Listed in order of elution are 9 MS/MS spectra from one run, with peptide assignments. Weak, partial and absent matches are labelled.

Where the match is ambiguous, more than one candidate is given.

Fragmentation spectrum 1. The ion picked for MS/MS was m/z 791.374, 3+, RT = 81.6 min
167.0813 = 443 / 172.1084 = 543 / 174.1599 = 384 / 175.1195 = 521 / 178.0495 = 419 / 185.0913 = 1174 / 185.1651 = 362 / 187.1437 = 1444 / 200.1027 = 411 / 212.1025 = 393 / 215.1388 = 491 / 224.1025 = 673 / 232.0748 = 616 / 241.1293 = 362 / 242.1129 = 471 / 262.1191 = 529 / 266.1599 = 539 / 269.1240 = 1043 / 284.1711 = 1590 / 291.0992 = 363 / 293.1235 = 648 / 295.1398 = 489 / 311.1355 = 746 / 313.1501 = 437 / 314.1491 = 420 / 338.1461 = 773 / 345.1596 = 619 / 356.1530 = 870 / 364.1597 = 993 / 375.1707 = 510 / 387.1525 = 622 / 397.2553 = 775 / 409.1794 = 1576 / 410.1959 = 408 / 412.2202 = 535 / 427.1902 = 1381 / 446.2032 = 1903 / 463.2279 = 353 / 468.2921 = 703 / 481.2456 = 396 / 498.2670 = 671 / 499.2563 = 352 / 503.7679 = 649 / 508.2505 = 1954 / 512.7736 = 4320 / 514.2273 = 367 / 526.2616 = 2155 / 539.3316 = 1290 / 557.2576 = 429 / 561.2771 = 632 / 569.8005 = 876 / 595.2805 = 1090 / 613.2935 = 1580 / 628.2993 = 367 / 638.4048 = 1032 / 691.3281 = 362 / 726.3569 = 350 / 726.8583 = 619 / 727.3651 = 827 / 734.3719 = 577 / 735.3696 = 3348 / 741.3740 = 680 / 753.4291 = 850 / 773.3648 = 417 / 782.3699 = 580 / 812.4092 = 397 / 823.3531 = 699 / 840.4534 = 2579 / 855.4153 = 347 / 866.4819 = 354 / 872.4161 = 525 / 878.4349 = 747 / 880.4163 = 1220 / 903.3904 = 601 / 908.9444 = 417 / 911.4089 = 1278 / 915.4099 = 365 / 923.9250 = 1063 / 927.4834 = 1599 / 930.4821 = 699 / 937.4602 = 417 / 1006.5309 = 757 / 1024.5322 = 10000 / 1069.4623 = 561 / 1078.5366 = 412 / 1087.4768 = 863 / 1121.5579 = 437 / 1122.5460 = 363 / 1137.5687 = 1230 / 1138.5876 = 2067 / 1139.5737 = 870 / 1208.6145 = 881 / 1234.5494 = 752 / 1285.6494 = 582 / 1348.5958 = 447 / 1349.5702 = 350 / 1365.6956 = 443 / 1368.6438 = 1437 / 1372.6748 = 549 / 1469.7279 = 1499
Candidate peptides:
  GGPGSAESPYPSFNPSSDVAALHK, 75%
Ion assignments: 167.0813 int(SP-H2O), 185.0913 int(SP), 212.1025 b3, 224.1025 int(PGS-H2O), 241.1293 a4, 242.1129 int(PGS), 262.1191 int(FN), 266.1599 y2-H2O, 269.1240 b4, 284.1711 y2, 313.1501 int(PGSA), 338.1461 b5-H2O, 356.1530 b5, 387.1525 int(PSSD), 397.2553 y3, 409.1794 b6-H2O, 412.2202 y8-NH3++, 427.1902 b6, 446.2032 int(PSFN), 468.2921 y4, 503.7679 y10-H2O++, 512.7736 y10++, 539.3316 y5, 557.2576 int(PSSDVA), 561.2771 y11-NH3++, 569.8005 y11++, 638.4048 y6, 726.3569 y14-H2O++, 726.8583 y14-NH3++, 727.3651 y14-NH3++ isotope, 735.3696 y14++, 753.4291 y7, 840.4534 y8, 903.3904 b10, 908.9444 y17++, 927.4834 y9, 1006.5309 y10-H2O, 1024.5322 y10, 1069.4623 b12-H2O, 1087.4768 b12, 1121.5579 y11-NH3, 1138.5876 y11, 1234.5494 b13, 1285.6494 y12, 1348.5958 b14, 1372.6748 y13, 1469.7279 y14

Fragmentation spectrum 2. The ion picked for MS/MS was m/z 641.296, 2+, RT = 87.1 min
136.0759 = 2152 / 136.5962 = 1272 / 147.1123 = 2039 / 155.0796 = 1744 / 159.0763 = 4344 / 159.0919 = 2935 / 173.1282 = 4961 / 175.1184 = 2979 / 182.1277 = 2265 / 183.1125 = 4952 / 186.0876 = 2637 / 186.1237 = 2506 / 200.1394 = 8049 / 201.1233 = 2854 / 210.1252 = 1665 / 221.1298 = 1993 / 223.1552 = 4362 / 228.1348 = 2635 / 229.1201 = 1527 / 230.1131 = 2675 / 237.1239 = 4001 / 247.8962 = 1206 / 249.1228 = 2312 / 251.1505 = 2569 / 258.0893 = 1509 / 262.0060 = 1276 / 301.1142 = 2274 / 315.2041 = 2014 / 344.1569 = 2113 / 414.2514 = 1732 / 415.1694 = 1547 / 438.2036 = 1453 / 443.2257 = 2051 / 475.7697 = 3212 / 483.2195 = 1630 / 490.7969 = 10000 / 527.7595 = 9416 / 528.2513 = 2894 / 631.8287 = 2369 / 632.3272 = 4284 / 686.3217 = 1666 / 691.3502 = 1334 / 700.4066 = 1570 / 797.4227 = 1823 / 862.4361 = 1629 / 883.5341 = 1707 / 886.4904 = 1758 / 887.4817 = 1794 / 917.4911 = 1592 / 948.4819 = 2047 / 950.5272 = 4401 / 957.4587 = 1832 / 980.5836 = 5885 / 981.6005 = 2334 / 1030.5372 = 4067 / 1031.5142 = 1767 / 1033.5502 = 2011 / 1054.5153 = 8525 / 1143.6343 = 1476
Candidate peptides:
  SAANVGWNGSTFA, 85%
Ion assignments: 159.0763 b2, 159.0919 imm(W), 230.1131 b3, 237.1239 y2, 344.1569 b4, 443.2257 b5, 483.2195 b6-NH3, 686.3217 b7

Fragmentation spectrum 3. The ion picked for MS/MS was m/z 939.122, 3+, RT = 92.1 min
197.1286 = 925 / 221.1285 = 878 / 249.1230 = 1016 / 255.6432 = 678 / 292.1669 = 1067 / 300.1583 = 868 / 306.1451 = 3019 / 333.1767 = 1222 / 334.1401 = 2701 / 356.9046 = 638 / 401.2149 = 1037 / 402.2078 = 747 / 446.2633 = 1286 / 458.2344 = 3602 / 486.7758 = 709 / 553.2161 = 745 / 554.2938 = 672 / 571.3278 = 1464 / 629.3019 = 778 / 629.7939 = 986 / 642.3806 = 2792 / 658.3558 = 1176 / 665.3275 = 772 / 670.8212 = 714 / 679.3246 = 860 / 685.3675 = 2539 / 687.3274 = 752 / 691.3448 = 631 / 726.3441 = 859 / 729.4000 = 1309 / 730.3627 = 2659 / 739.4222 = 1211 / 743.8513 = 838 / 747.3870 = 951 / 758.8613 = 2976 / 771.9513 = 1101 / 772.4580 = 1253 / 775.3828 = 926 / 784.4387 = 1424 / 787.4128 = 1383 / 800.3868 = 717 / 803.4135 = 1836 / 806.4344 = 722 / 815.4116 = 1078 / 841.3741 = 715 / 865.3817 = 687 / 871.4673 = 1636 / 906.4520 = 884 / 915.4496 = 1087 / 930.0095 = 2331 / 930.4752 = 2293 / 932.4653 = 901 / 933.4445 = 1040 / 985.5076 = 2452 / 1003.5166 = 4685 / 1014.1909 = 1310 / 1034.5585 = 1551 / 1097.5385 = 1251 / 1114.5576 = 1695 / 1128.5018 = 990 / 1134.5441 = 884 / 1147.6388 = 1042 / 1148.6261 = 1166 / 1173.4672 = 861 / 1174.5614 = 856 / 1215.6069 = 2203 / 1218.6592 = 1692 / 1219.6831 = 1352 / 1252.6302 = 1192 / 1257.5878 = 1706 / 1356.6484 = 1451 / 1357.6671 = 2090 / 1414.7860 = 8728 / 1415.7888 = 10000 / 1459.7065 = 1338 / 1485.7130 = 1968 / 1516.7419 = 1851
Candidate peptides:
  AAGLETVGHYEEVELTENSVNLGPER isolated at M+2, 90%
Ion assignments: 300.1583 int(GLE), 401.2149 y3, 458.2344 y4, 554.2938 y5-NH3, 571.3278 y5, 629.3019 b12++, 685.3675 y6, 784.4387 y7, 871.4673 y8, 932.4653 precursor-H2O+++, 985.5076 y9, 1097.5385 y10-NH3, 1114.5576 y10, 1215.6069 y11, 1257.5878 b12, 1356.6484 b13, 1485.7130 b14

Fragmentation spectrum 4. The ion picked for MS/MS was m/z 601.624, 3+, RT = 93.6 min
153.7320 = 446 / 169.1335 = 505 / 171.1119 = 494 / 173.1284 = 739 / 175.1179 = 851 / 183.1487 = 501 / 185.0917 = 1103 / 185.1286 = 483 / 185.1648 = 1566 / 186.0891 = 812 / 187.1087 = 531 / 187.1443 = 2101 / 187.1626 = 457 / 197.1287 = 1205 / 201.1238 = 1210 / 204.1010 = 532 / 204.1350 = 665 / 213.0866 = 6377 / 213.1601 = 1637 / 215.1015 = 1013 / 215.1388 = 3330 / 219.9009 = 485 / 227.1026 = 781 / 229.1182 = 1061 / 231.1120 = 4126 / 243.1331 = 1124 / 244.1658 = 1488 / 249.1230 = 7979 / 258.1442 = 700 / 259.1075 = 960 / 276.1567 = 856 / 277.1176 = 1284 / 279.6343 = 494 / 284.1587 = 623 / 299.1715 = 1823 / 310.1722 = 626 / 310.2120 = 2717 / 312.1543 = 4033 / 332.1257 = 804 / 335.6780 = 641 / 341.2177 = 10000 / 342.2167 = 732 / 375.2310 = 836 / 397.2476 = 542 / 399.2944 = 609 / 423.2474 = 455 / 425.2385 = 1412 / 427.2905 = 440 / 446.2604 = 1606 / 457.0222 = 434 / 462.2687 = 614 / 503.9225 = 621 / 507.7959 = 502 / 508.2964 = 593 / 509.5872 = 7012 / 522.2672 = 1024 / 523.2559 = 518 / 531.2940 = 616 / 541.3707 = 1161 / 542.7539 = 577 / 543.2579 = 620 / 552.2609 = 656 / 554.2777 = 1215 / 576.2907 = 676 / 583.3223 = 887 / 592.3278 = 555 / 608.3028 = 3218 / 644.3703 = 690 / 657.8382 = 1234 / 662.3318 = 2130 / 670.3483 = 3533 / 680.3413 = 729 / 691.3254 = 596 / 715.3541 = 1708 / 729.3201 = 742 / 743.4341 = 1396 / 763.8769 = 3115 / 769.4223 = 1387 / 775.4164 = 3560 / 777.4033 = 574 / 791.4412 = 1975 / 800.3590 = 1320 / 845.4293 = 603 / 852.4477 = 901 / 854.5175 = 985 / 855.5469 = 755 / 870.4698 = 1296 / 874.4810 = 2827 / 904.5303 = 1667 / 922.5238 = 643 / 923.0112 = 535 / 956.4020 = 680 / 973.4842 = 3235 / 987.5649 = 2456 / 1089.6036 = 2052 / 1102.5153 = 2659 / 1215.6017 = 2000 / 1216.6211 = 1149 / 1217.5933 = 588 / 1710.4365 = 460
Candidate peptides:
  EFPDVLECTVSHAVEK, 99%
Ion assignments: 249.1230 a2, 258.1442 y2-H2O, 259.1075 b2-H2O, 276.1567 y2, 277.1176 b2, 312.1543 int(PDV), 335.6780 y6++, 375.2310 y3, 425.2385 int(PDVL), 446.2604 y4, 509.5872 y14+++, 542.7539 y10-H2O++, 543.2579 y10-NH3++, 554.2777 int(PDVLE), 583.3223 y5, 608.3028 y11++, 657.8382 y12++, 670.3483 y6, 715.3541 y13++, 763.8769 y14++, 769.4223 y7, 852.4477 y8-H2O, 870.4698 y8, 973.4842 y9, 1102.5153 y10, 1215.6017 y11

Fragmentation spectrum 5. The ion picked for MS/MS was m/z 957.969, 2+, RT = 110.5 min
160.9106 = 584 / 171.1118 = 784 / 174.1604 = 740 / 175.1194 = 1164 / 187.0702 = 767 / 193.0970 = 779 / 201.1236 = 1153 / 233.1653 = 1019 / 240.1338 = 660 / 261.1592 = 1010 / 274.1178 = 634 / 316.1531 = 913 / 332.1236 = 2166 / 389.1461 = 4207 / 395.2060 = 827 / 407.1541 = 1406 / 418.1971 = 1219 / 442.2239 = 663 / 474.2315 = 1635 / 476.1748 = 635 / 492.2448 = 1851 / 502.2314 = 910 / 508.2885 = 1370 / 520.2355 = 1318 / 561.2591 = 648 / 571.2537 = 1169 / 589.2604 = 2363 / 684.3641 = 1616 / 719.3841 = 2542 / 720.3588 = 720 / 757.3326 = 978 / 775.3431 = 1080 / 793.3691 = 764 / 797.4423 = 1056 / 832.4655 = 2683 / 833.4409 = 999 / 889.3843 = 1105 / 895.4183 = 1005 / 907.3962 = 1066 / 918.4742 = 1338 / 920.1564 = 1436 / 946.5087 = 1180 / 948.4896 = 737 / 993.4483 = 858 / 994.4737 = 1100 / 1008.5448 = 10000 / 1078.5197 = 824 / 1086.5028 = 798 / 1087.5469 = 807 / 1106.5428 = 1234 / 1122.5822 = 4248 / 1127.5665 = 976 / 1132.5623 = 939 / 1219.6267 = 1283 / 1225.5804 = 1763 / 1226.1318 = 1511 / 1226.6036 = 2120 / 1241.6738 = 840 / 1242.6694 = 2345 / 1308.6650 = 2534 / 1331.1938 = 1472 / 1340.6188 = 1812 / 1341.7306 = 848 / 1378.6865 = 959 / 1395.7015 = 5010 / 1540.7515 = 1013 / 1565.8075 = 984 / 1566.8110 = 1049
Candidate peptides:
  EGYGLSWNPNLSGHLLSA, 99%
Ion assignments: 171.1118 int(GL), 187.0702 b2, 201.1236 int(LS), 274.1178 int(SW), 332.1236 b3-H2O, 389.1461 b4-H2O, 407.1541 b4, 492.2448 a5, 502.2314 b5-H2O, 520.2355 b5, 589.2604 b6-H2O, 684.3641 y7, 775.3431 b7-H2O, 797.4423 y8, 889.3843 b8-H2O, 907.3962 b8, 1008.5448 y10, 1122.5822 y11, 1308.6650 y12, 1378.6865 y13-NH3, 1395.7015 y13, 1565.8075 y15, 1566.8110 y15 isotope

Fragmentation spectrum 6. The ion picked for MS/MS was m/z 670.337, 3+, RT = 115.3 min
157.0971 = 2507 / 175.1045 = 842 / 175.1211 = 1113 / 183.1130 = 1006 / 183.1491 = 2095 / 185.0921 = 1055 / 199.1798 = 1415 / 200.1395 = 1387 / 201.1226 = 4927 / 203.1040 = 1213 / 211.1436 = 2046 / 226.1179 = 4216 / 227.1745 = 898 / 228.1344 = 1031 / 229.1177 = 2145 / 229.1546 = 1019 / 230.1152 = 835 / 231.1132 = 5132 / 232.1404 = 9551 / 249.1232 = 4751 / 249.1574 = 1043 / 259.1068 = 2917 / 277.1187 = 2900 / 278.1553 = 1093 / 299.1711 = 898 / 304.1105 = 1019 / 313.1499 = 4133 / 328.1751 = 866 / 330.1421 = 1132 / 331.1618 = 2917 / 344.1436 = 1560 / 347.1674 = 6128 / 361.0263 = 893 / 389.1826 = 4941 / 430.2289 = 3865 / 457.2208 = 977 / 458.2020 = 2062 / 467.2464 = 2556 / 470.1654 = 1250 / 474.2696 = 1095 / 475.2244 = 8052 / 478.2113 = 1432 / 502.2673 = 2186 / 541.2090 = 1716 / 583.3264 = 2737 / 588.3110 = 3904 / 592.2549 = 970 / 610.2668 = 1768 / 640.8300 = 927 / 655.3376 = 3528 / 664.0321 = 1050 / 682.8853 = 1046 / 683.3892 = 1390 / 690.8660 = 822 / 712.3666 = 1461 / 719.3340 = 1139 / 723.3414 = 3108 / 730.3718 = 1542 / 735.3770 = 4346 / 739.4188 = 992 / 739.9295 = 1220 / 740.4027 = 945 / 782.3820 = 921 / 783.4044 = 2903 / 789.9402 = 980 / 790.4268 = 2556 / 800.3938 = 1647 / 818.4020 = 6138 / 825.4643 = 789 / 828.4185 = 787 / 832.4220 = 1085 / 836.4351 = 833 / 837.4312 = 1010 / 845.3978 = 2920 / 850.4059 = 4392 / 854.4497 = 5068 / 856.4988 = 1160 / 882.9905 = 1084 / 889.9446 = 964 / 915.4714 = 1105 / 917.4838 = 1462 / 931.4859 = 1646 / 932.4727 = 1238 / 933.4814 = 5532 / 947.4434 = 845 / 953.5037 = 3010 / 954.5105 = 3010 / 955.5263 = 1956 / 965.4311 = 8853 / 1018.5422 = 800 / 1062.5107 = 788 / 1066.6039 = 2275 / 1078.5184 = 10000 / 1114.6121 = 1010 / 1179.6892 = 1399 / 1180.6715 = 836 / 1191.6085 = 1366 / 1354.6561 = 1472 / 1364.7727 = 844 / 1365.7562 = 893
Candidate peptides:
  TTQVPQYILDDFIQN(+0.98)GR, 99%
Ion assignments: 175.1045 a2, 175.1211 y1, 185.0921 b2-H2O, 203.1040 b2, 232.1404 y2, 313.1499 b3-H2O, 330.1421 y3-NH3, 331.1618 b3, 344.1436 int(LDD), 347.1674 y3, 389.1826 int(PQY), 430.2289 b4, 458.2020 y4-NH3, 475.2244 y4, 502.2673 int(PQYI), 588.3110 y5, 655.3376 b6, 730.3718 int(PQYILD), 735.3770 y6, 800.3938 b7-H2O, 818.4020 b7, 850.4059 y7, 931.4859 b8, 965.4311 y8, 1078.5184 y9, 1191.6085 y10, 1354.6561 y11

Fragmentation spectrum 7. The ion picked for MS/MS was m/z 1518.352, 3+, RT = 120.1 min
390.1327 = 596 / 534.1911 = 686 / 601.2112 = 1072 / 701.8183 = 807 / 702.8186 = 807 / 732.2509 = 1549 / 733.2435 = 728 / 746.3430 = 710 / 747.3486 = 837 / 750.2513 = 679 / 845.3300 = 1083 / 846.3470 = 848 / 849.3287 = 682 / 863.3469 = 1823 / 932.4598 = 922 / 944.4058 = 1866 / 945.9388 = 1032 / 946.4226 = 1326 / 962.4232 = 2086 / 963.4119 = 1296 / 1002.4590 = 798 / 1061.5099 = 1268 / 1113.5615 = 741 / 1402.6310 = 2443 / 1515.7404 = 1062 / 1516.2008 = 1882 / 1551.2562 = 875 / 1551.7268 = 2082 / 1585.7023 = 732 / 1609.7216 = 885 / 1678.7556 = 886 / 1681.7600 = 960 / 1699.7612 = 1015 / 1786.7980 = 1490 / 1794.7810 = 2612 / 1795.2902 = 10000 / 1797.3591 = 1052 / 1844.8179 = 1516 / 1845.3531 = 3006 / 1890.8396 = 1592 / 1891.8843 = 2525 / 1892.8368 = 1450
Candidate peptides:
  SESGEEMLVPFQDAPVEVEEN(+0.98)TELPDYLPEDESPTKEQDK isolated at M+2, 90%
Ion assignments: 390.1327 int(EEM), 601.2112 b6-H2O, 701.8183 y12++, 732.2509 b7-H2O, 750.2513 b7, 845.3300 b8-H2O, 863.3469 b8, 932.4598 y8, 944.4058 b9-H2O, 945.9388 y16++, 962.4232 b9, 1002.4590 y17++, 1061.5099 y9, 1402.6310 y12, 1515.7404 y13, 1516.2008 y26++, 1551.7268 y27++, 1678.7556 y14, 1699.7612 b16-NH3, 1786.7980 y31-NH3++, 1795.2902 y31++, 1844.8179 y32++, 1890.8396 y16

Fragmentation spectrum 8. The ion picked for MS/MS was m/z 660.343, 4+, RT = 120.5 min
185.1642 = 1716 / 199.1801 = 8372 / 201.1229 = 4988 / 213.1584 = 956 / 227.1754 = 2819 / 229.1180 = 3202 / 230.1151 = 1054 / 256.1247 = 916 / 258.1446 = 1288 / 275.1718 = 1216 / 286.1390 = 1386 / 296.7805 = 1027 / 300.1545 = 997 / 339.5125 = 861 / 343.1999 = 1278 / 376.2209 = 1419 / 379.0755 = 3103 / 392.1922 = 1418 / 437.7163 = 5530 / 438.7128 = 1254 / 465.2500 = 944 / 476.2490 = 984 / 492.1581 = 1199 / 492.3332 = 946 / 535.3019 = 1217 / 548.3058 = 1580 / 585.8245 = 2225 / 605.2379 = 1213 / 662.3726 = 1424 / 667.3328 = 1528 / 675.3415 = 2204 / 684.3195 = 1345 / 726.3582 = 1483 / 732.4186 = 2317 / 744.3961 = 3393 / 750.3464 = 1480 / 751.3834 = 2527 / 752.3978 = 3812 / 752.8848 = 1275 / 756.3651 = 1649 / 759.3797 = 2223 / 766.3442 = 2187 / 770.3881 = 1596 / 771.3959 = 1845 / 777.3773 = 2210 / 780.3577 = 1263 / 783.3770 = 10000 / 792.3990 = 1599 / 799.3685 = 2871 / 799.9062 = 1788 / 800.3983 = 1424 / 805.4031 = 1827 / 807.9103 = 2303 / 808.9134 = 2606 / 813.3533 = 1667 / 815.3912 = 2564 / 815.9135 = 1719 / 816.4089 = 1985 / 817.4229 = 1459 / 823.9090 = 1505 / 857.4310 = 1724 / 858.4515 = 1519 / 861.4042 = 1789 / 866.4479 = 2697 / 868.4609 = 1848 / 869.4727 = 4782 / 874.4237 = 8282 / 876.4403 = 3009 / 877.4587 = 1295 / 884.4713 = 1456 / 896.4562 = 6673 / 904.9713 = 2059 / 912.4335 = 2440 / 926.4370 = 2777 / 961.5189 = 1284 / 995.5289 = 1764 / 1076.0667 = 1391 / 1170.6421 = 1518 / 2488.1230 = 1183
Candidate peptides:
  VIHDNFGIVEGLM(+15.99)TTVYAITATQK isolated at M+1, 90%
Ion assignments: 185.1642 a2, 213.1584 b2, 258.1446 y2-NH3, 275.1718 y2, 376.2209 y3, 392.1922 b7++, 465.2500 b4, 548.3058 y5, 726.3582 b6, 732.4186 y7, 766.3442 b7-NH3, 783.3770 b7, 868.4609 a8, 896.4562 b8, 995.5289 b9

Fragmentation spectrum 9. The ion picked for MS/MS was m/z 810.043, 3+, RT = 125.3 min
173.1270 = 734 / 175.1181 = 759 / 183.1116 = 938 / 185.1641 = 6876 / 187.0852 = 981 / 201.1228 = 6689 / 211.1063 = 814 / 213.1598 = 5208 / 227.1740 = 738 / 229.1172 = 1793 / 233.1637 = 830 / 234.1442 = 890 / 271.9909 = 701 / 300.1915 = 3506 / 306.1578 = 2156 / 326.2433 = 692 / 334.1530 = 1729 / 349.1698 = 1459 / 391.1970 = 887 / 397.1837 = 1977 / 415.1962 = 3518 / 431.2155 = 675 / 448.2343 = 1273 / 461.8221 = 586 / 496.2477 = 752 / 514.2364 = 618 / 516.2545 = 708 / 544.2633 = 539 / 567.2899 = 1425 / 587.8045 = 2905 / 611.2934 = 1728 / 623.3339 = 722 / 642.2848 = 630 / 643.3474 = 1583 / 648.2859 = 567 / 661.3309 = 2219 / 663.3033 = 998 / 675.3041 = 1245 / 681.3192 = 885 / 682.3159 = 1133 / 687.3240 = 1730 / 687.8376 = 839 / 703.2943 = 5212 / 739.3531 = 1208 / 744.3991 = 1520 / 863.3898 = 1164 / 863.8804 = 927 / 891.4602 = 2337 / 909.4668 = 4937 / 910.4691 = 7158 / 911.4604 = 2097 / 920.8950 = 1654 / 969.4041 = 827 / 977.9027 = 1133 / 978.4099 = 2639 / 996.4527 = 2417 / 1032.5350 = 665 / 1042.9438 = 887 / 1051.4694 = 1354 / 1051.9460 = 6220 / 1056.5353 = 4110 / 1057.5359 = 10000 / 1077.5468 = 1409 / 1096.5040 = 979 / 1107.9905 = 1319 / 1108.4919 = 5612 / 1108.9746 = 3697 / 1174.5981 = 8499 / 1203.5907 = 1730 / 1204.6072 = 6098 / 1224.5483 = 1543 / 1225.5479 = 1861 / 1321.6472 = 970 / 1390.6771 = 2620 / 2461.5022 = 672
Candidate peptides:
  VLIFDDSFEHEVWQ(+0.98)DASSFR, 40%
Ion assignments: 175.1181 y1, 185.1641 a2, 213.1598 b2, 326.2433 b3, 397.1837 y7-H2O++, 415.1962 int(EVW), 496.2477 y4, 567.2899 y5, 682.3159 y6, 863.3898 y14++, 920.8950 y15++, 969.4041 y16-H2O++, 978.4099 y16++, 1042.9438 y17-H2O++, 1051.9460 y17++, 1096.5040 y9, 1108.4919 y18++, 1203.5907 b10, 1225.5479 y10

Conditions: Species: Cricetulus griseus. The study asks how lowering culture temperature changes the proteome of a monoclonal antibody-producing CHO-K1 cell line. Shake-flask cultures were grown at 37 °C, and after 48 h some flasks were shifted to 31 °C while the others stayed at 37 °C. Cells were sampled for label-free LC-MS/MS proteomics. The sample: strain: CHO-K1 (monoclonal antibody producing); material: cells; medium: SFM-II; treatment: 37 °C (no shift). The enzyme used for digestion was trypsin. Spectra were recorded on Orbitrap Eclipse using HCD fragmentation.